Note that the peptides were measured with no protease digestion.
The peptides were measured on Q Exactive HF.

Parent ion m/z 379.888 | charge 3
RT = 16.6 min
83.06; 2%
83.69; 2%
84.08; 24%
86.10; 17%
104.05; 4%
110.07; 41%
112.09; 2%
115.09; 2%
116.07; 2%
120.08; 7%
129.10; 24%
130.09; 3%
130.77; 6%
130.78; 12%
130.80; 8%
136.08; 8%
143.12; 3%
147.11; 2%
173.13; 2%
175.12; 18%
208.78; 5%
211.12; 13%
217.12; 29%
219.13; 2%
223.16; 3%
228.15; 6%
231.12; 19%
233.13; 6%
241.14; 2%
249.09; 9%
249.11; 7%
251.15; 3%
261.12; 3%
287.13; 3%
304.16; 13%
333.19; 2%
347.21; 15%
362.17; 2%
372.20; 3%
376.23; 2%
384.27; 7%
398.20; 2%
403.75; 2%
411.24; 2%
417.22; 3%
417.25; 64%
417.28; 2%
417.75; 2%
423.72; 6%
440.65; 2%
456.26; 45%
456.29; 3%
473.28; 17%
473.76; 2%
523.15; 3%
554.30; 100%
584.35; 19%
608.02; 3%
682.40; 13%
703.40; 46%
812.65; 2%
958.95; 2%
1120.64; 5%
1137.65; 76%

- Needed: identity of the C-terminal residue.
  R, arginine.

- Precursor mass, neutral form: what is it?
  That works out to 1136.642 Da: (m/z − 1.00728) × 3.

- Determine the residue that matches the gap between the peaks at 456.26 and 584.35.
  The difference is 128.09, which corresponds to lysine (K), residue mass 128.09.

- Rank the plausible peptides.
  {"ARLDKHLER": "99%"}

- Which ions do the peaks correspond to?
  84.08 is imm K-NH3; 86.10 is imm L/I; 110.07 is imm H; 112.09 is imm R-NH3; 175.12 is y1+; 211.12 is b2-NH3+; 223.16 is internal HL-CO; 228.15 is b2+; 251.15 is internal HL; 287.13 is y2-NH3+; 304.16 is y2+; 333.19 is y5-NH3++; 417.25 is y3+; 417.75 is b7++; 456.26 is b4+; 473.76 is b8-NH3++; 554.30 is y4+; 584.35 is b5+; 682.40 is y5+; 703.40 is b6-H2O+; 1137.65 is p+

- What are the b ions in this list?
  b2, b4, b5 and b7.